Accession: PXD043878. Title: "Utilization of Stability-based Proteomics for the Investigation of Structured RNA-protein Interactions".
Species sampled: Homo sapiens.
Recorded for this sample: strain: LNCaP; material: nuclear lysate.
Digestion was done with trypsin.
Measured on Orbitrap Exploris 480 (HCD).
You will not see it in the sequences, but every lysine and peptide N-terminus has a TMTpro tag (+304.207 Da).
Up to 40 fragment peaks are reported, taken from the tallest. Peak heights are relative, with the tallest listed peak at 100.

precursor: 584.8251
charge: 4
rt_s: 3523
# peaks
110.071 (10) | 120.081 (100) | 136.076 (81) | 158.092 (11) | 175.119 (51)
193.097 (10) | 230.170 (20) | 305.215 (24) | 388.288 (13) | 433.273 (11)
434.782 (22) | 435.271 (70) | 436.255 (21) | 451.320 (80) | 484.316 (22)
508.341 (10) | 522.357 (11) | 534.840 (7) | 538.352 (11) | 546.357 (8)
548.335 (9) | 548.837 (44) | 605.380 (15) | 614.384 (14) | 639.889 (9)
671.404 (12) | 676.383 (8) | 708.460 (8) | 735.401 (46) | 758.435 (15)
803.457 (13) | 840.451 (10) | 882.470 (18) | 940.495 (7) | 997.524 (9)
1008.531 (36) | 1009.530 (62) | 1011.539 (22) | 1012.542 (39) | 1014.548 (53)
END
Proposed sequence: LERETFQVLNMYGK
ID confidence: 0.55
Annotated peaks:
| m/z | ion |
|---|---|
| 120.08 | imm F |
| 136.08 | imm Y |
| 305.22 | tag ion |
| 451.32 | y1 |
| 508.34 | y2 |
| 671.40 | y3 |
| 1012.54 | y6-NH3 |